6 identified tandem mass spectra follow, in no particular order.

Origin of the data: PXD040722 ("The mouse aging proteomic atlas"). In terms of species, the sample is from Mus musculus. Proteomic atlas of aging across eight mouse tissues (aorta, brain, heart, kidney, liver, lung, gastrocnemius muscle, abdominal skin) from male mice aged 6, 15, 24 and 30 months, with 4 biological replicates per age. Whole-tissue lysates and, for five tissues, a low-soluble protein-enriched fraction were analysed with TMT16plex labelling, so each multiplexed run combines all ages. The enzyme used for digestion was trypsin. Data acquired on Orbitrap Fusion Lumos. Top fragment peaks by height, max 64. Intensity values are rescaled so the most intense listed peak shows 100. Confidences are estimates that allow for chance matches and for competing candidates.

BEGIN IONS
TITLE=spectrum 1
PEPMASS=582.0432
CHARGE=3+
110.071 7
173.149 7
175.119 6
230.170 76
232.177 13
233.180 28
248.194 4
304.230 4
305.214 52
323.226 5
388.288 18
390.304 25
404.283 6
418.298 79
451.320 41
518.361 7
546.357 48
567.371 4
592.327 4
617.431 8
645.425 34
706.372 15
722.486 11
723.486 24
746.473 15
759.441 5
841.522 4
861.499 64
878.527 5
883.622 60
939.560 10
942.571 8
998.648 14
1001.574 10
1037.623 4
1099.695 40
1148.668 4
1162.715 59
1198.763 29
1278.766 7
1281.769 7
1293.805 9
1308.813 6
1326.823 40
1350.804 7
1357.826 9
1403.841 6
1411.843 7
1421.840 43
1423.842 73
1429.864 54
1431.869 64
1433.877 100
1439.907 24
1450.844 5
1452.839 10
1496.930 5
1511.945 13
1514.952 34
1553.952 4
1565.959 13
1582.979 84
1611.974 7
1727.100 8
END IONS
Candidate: (tmtpro)-LQVTDK(tmtpro)K(tmtpro) [99%]
Theoretical neutral mass: 1743.1076 Da | Stretches of unproven order: none
Fragment matches:
305.214 cleaved tag
390.304 a1
418.298 b1
451.320 y1
518.361 a2
546.357 b2
617.431 a3
645.425 b3
746.473 b4
861.499 b5
883.622 y2
998.648 y3
1099.695 y4
1198.763 y5
1293.805 b6
1308.813 y6-H2O
1326.823 y6

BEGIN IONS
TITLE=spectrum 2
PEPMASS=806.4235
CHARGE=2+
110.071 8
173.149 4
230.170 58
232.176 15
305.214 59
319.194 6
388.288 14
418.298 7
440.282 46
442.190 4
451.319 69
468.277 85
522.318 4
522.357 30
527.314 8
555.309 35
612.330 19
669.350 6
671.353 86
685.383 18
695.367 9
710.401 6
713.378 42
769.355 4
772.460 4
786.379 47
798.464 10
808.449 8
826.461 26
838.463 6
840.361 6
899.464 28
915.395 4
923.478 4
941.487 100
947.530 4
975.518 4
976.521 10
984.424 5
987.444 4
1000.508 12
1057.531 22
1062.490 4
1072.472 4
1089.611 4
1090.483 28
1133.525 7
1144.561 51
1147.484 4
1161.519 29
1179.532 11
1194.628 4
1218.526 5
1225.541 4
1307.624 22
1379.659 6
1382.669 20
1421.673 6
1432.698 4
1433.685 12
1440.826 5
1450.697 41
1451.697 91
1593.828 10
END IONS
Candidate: [+304.2071]-YSGTLDC[+45.9877]AK[+304.2071] [90%]
Fragment matches:
305.214 cleaved tag
440.282 a1
451.319 y1
468.277 b1
522.357 y2
527.314 a2
555.309 b2
612.330 b3
671.353 y3
685.383 a4
695.367 b4-H2O
713.378 b4
769.355 y4-NH3
786.379 y4
798.464 a5
808.449 b5-H2O
826.461 b5
899.464 y5
923.478 b6-H2O
941.487 b6
1000.508 y6
1057.531 y7
1062.490 a7
1072.472 b7-H2O
1090.483 b7
1133.525 a8
1144.561 y8
1161.519 b8

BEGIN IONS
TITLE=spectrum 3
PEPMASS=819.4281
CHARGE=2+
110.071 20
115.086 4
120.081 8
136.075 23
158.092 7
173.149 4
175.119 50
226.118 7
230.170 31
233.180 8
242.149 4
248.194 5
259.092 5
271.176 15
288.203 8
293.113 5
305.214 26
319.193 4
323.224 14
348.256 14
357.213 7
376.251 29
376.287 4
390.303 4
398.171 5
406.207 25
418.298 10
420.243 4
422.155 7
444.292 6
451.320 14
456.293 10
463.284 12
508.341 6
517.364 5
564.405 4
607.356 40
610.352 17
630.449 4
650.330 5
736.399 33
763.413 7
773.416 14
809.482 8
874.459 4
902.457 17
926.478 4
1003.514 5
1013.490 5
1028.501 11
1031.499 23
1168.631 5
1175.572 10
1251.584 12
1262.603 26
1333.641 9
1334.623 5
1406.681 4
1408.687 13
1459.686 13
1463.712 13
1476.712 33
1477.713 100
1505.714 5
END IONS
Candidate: (tmtpro)-ASFYEEYGVIR [99%]
Theoretical neutral mass: 1636.8422 Da | Stretches of unproven order: none
Fragment matches:
120.081 Imm-F
136.075 Imm-Y
158.092 y1-NH3
175.119 y1
259.092 EE internal
271.176 y2-NH3
288.203 y2
293.113 YE internal
305.214 cleaved tag
348.256 a1
376.251 b1
398.171 SFY internal
422.155 YEE internal
444.292 y4
463.284 b2
607.356 y5
610.352 b3
736.399 y6
773.416 b4
874.459 a5
902.457 b5
1013.490 b6-H2O
1028.501 y8
1031.499 b6
1175.572 y9
1251.584 b8
1262.603 y10

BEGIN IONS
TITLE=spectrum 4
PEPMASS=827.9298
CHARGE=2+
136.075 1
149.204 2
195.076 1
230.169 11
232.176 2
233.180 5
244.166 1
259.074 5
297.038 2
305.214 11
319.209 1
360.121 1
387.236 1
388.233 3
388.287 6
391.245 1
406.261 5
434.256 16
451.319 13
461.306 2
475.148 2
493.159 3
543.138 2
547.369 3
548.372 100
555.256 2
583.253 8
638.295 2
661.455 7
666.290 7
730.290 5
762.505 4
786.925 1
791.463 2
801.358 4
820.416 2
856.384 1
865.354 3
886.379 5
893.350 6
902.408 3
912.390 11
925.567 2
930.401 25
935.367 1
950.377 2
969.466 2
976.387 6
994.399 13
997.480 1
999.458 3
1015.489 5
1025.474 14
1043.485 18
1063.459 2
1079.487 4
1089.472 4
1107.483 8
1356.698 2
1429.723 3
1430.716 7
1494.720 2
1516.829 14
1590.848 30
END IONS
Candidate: [+304.2071]-EC[+45.9877]M[+15.9949]YTIPK[+304.2071] [90%]
Fragment matches:
136.075 Imm-Y
297.038 C[+45.9877]M[+15.9949] internal
305.214 cleaved tag
406.261 a1
434.256 b1
451.319 y1
548.372 y2
555.256 a2
583.253 b2
661.455 y3
666.290 b3-CH4SO
730.290 b3
762.505 y4
865.354 a4
893.350 b4
925.567 y5
930.401 b5-CH4SO
976.387 b5-H2O
994.399 b5
1043.485 b6-CH4SO
1079.487 a6
1089.472 b6-H2O
1107.483 b6

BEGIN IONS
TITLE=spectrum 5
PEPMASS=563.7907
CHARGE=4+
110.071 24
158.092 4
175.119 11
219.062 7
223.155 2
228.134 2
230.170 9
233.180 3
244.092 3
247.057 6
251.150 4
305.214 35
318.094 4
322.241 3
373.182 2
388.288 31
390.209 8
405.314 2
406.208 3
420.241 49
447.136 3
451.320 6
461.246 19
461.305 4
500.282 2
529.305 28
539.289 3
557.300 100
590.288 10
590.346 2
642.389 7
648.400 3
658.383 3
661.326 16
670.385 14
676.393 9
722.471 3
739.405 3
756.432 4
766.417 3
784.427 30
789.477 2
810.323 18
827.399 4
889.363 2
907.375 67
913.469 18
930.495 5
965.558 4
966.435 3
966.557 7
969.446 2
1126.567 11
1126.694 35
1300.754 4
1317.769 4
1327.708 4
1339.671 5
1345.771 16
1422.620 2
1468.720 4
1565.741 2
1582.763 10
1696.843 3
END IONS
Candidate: [+304.2071]-DHLNEK[+304.2071]PC[+45.9877]AEAGSAR [90%]
Fragment matches:
110.071 Imm-H
158.092 y1-NH3
175.119 y1
219.062 PC[+45.9877]-CO internal
223.155 HL-CO internal
228.134 LN internal
244.092 NE internal
247.057 PC[+45.9877] internal
251.150 HL internal
305.214 cleaved tag
318.094 PC[+45.9877]A internal
373.182 y4-NH3
390.209 y4
420.241 b1
447.136 PC[+45.9877]AE internal
461.246 y5
529.305 a2
539.289 b2-H2O
557.300 b2
590.288 y6
642.389 a3
658.383 NEK[+304.2071]-H2O internal
661.326 y7
670.385 b3
676.393 NEK[+304.2071] internal
756.432 a4
766.417 b4-H2O
784.427 b4
789.477 LNEK[+304.2071] internal
810.323 y8
889.363 y9-H2O
907.375 y9
913.469 b5
1126.567 parent 2+
1317.769 a6
1339.671 y10
1345.771 b6
1468.720 y11
1565.741 y12-NH3
1582.763 y12

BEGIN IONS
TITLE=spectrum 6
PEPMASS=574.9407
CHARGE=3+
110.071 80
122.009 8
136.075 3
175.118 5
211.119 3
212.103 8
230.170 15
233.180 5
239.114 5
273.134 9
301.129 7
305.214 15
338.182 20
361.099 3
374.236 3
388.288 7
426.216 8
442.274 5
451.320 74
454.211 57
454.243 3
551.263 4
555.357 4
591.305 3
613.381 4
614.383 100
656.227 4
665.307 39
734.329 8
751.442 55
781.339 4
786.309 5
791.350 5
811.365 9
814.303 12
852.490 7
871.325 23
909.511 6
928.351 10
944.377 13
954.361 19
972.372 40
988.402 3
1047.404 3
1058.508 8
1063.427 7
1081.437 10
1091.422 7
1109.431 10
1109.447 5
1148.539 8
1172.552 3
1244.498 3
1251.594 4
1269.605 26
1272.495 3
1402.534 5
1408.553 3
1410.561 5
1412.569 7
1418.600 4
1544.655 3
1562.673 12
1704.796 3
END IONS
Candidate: [+304.2071]-C[+45.9877]PNC[+45.9877]GTHYK[+304.2071] [90%]
Fragment matches:
110.071 Imm-H
136.075 Imm-Y
211.119 TH-CO internal
212.103 PN internal
239.114 TH internal
273.134 HY-CO internal
301.129 HY internal
305.214 cleaved tag
361.099 PNC[+45.9877] internal
426.216 a1
451.320 y1
454.211 b1
551.263 b2
614.383 y2
656.227 PNC[+45.9877]GTH internal
665.307 b3
751.442 y3
786.309 a4
814.303 b4
852.490 y4
871.325 b5
909.511 y5
944.377 a6
954.361 b6-H2O
972.372 b6
1058.508 y6
1081.437 a7
1091.422 b7-H2O
1109.431 b7
1172.552 y7
1244.498 a8
1251.594 y8-H2O
1269.605 y8
1272.495 b8